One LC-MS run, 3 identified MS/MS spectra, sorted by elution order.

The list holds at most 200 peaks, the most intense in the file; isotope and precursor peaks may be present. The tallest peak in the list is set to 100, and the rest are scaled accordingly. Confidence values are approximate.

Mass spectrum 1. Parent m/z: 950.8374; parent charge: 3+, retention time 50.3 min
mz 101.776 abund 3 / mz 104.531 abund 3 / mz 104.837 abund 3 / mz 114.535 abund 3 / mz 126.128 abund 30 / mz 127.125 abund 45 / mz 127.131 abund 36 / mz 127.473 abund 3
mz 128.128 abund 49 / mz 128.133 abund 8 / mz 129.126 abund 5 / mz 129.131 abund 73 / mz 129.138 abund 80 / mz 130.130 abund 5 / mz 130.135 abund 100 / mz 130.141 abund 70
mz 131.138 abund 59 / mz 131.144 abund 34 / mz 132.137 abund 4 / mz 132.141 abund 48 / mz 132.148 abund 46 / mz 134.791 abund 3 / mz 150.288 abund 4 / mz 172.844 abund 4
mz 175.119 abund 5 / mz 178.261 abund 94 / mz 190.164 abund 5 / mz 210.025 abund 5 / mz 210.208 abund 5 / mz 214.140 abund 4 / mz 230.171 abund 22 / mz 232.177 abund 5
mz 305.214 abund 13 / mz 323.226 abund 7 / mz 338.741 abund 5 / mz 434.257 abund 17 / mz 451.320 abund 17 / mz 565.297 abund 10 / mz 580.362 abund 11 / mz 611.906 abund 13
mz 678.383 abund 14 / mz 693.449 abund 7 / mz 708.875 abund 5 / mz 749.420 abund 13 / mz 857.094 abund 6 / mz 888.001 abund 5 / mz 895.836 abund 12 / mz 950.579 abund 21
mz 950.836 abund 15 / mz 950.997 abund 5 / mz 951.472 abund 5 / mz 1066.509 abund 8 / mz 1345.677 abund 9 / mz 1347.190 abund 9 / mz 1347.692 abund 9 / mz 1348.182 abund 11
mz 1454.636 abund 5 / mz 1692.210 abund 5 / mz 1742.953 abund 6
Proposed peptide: [TMTpro]-EMLASDDEEESSPK[TMTpro]IEK[TMTpro] as its M+1 isotope
How sure: 99%
Mods: a TMTpro tag on the N-terminus, a TMTpro tag on K14 and a TMTpro tag on K17
Elemental formula: C103[13C]21H204N22[15N]6O44S
Monoisotopic mass: 2848.4834 Da
Intensity explained: 72%
Bonds covered: 9 of 16
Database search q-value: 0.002
Protein match: Nexilin (Nexn, Q7TPW1)
Position in protein: 12-28
Taxon: Mus musculus
Peak labels: 126.128 tag reporter | 127.125 tag reporter | 127.131 tag reporter | 128.128 tag reporter | 128.133 tag reporter | 129.126 tag reporter | 129.131 tag reporter | 129.138 tag reporter | 130.130 tag reporter | 130.135 tag reporter | 130.141 tag reporter | 131.138 tag reporter | 131.144 tag reporter | 132.137 tag reporter | 132.141 tag reporter | 132.148 tag reporter | 305.214 cleaved tag | 434.257 b1 | 451.320 y1 | 565.297 b2 | 580.362 y2 | 611.906 y5^2+ | 678.383 b3 | 693.449 y3 | 749.420 b4 | 1066.509 b7

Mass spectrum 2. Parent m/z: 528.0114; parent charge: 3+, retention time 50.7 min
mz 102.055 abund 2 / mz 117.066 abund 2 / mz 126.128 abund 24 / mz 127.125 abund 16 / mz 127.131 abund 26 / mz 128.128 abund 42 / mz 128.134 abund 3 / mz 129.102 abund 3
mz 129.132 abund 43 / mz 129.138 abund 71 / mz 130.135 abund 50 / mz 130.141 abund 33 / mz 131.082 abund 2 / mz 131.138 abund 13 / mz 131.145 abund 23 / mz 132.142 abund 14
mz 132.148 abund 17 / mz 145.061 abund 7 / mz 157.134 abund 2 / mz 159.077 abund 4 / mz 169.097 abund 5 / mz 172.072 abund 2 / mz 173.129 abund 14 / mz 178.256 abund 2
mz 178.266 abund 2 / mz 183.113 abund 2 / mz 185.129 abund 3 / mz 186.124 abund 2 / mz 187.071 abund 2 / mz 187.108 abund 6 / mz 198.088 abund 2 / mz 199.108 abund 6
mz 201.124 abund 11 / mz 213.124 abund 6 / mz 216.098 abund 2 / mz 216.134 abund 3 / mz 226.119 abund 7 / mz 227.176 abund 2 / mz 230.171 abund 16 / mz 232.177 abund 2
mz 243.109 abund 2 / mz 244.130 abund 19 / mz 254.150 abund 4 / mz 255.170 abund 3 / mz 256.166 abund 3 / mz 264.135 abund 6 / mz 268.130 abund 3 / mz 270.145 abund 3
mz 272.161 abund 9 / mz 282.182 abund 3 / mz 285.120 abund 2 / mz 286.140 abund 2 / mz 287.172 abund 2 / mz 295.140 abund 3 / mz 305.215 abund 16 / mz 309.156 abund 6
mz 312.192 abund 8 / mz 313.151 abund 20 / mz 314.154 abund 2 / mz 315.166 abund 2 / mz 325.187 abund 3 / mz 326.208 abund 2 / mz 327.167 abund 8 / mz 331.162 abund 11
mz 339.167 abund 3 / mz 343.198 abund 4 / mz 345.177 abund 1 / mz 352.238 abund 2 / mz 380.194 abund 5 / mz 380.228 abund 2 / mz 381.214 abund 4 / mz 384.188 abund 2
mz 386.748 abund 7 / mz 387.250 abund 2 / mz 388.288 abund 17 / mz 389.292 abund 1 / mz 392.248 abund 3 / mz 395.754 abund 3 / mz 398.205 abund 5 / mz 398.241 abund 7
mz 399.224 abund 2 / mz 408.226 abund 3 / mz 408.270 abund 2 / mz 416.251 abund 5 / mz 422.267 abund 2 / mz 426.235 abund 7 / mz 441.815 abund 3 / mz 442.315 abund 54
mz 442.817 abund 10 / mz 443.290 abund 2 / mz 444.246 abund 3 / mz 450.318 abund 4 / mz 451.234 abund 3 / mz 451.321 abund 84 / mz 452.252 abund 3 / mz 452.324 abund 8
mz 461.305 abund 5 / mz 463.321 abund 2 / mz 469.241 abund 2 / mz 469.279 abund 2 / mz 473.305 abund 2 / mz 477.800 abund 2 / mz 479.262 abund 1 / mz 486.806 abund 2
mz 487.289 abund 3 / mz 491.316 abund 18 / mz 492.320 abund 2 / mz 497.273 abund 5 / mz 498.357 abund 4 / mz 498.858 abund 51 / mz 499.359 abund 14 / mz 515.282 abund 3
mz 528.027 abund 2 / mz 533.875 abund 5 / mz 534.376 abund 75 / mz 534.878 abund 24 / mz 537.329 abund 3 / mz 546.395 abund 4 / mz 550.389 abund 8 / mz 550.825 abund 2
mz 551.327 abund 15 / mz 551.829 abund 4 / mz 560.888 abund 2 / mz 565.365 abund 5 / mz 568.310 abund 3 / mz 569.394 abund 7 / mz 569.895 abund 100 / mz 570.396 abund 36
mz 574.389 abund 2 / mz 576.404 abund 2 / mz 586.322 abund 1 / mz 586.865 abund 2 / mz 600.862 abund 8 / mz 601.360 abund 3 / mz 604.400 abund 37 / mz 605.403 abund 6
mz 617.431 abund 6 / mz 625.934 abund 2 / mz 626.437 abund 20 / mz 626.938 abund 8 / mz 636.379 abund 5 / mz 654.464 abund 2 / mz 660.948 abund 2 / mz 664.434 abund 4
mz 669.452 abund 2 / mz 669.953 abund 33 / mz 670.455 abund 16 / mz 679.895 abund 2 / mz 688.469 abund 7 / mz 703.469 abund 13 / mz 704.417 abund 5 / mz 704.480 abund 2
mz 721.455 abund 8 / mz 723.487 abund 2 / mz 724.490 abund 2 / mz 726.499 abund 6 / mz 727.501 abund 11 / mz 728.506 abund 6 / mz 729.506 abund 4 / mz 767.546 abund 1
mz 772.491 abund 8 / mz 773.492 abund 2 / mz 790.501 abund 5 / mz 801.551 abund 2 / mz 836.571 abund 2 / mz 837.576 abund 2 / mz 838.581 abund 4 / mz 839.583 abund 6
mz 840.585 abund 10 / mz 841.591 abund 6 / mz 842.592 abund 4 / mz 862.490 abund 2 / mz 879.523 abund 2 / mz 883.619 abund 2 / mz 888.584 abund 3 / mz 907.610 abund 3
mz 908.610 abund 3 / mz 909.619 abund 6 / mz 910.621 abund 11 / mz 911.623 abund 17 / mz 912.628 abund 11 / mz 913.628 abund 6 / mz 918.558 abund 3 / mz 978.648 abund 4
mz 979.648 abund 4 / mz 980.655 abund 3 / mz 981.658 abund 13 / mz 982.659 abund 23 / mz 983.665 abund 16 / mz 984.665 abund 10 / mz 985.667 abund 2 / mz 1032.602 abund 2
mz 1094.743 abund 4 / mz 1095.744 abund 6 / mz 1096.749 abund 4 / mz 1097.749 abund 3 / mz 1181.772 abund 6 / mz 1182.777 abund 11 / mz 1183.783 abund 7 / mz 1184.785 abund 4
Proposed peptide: SGVSLAALK[TMTpro]K[TMTpro]
How sure: 99%
Mods: a TMTpro tag on K9 and a TMTpro tag on K10
Elemental formula: C59[13C]14H130N14[15N]4O19
Monoisotopic mass: 1581.0111 Da
Error: +0.8 ppm
Intensity explained: 62%
Bonds covered: 8 of 9
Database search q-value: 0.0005
Peak labels: 117.066 a2 | 126.128 tag reporter | 127.125 tag reporter | 127.131 tag reporter | 128.128 tag reporter | 128.134 tag reporter | 129.132 tag reporter | 129.138 tag reporter | 130.135 tag reporter | 130.141 tag reporter | 131.138 tag reporter | 131.145 tag reporter | 132.142 tag reporter | 132.148 tag reporter | 145.061 b2 | 157.134 int LA-CO | 169.097 int VS-H2O | 173.129 int SL-CO | 183.113 int SL-H2O | 185.129 int LA | 187.108 int VS | 201.124 int SL | 216.134 a3 | 226.119 b3-H2O | 244.130 b3 | 254.150 int SLA-H2O | 256.166 int LAA | 272.161 int SLA | 305.215 cleaved tag | 313.151 b4-H2O | 314.154 b4-H2O iso1 | 331.162 b4 | 343.198 int SLAA | 416.251 a5 | 426.235 b5-H2O | 442.315 y2^2+ | 442.817 y2^2+ iso1 | 444.246 b5 | 451.321 y1 | 452.324 y1 iso1 | 487.289 a6 | 497.273 b6-H2O | 498.858 y3^2+ | 499.359 y3^2+ iso1 | 515.282 b6 | 534.376 y4^2+ | 534.878 y4^2+ iso1 | 546.395 int LK[TMTpro] | 568.310 b7-H2O | 569.895 y5^2+ | 570.396 y5^2+ iso1 | 586.322 b7 | 617.431 int ALK[TMTpro] | 626.437 y6^2+ | 626.938 y6^2+ iso1 | 660.948 y7-H2O^2+ | 669.953 y7^2+ | 670.455 y7^2+ iso1 | 688.469 int AALK[TMTpro] | 883.619 y2

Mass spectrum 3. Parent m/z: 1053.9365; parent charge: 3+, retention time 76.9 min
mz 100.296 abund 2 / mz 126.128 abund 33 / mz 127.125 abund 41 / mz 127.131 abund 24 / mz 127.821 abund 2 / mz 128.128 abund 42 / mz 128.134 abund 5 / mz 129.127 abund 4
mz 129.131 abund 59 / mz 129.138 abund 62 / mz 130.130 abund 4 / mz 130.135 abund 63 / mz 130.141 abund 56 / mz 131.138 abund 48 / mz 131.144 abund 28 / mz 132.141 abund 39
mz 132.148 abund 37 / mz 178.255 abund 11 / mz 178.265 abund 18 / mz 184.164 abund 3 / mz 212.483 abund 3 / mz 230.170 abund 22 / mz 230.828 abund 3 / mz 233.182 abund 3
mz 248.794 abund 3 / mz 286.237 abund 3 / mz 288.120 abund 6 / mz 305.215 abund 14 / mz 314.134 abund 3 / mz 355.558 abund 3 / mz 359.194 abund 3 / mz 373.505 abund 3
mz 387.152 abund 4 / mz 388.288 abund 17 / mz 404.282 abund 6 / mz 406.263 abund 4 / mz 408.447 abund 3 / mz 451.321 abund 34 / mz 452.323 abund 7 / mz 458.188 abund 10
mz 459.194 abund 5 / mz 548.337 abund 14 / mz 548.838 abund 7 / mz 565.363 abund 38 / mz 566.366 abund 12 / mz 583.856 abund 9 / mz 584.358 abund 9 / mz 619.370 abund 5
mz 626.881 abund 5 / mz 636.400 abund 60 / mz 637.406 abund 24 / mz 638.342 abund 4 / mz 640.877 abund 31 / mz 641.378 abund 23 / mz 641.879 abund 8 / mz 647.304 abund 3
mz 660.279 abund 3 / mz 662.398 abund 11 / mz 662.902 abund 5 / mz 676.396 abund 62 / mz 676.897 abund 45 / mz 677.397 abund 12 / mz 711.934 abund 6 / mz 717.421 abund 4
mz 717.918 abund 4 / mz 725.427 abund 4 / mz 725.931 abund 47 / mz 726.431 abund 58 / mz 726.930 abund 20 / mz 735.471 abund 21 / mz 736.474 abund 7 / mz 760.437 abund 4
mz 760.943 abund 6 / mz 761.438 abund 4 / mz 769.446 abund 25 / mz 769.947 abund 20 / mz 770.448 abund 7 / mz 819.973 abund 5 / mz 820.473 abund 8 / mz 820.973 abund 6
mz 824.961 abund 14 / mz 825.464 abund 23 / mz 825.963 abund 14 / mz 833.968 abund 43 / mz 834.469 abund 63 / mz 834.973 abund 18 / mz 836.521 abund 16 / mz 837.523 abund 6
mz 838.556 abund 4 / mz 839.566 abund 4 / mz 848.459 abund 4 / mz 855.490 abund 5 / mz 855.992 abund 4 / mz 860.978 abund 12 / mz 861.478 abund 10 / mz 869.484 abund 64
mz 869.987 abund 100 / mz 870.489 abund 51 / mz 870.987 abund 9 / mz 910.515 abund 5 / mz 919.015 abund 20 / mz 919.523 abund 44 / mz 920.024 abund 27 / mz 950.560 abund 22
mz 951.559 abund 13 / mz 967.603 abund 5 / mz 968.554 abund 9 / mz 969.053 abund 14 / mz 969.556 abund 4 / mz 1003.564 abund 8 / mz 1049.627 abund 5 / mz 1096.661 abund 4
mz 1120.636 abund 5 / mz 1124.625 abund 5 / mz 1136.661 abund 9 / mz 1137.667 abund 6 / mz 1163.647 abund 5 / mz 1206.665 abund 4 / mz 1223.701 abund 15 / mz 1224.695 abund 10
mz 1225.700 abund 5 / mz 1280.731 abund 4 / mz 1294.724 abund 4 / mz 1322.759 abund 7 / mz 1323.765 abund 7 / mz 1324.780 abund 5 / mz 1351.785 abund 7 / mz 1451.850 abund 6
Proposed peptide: [TMTpro]-TK[TMTpro]EQANAVSEAVVSSVNTVANK[TMTpro] as its M+1 isotope
How sure: 99%
Mods: a TMTpro tag on the N-terminus, a TMTpro tag on K2 and a TMTpro tag on K22
Elemental formula: C117[13C]21H235N31[15N]6O45
Monoisotopic mass: 3157.7764 Da
Intensity explained: 88%
Bonds covered: 20 of 21
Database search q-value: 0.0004
Protein match: Gamma-synuclein (Sncg, Q9Z0F7)
Position in protein: 59-80
Taxon: Mus musculus
Peak labels: 126.128 tag reporter | 127.125 tag reporter | 127.131 tag reporter | 128.128 tag reporter | 128.134 tag reporter | 129.127 tag reporter | 129.131 tag reporter | 129.138 tag reporter | 130.130 tag reporter | 130.135 tag reporter | 130.141 tag reporter | 131.138 tag reporter | 131.144 tag reporter | 132.141 tag reporter | 132.148 tag reporter | 288.120 int SEA | 305.215 cleaved tag | 406.263 b1 | 451.321 y1 | 452.323 y1 iso1 | 548.337 b4^2+ | 548.838 b4^2+ iso1 | 565.363 y2 | 566.366 y2 iso1 | 583.856 b5^2+ | 584.358 b5^2+ iso1 | 619.370 y3-NH3 | 636.400 y3 | 637.406 y3 iso1 | 640.877 b6^2+ | 641.378 b6^2+ iso1 | 641.879 b6^2+ iso2 | 676.396 b7^2+ | 676.897 b7^2+ iso1 | 677.397 b7^2+ iso2 | 717.421 b8-NH3^2+ | 717.918 b8-NH3^2+ iso1 | 725.931 b8^2+ | 726.431 b8^2+ iso1 | 726.930 b8^2+ iso2 | 735.471 y4 | 736.474 y4 iso1 | 760.437 b9-H2O^2+ | 760.943 b9-H2O^2+ iso1 | 769.446 b9^2+ | 769.947 b9^2+ iso1 | 770.448 b9^2+ iso2 | 824.961 b10-H2O^2+ | 825.464 b10-H2O^2+ iso1 | 825.963 b10-H2O^2+ iso2 | 833.968 b10^2+ | 834.469 b10^2+ iso1 | 834.973 b10^2+ iso2 | 836.521 y5 | 837.523 y5 iso1 | 860.978 b11-NH3^2+ | 861.478 b11-NH3^2+ iso1 | 869.484 b11^2+ | 869.987 b11^2+ iso1 | 870.489 b11^2+ iso2 | 870.987 b11^2+ iso3 | 910.515 b12-NH3^2+ | 919.015 b12^2+ | 919.523 b12^2+ iso1 | 920.024 b12^2+ iso2 | 950.560 y6 | 951.559 y6 iso1 | 967.603 b3 | 968.554 b13^2+ | 969.053 b13^2+ iso1 | 969.556 b13^2+ iso2 | 1003.564 b14-NH3^2+ | 1049.627 y7 | 1136.661 y8 | 1137.667 y8 iso1 | 1206.665 y9-NH3 | 1223.701 y9 | 1224.695 y9 iso1 | 1225.700 y9 iso2 | 1322.759 y10 | 1323.765 y10 iso1 | 1351.785 b7

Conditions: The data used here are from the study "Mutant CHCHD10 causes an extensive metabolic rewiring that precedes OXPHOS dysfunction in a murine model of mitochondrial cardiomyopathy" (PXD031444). The sample was sourced from Mus musculus. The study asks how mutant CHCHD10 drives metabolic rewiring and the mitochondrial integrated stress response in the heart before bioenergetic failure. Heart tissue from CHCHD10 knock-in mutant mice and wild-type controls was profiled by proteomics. The sample: material: heart. Peptides were generated by digestion with trypsin. Fragmentation by HCD; spectra measured on Orbitrap Fusion Lumos.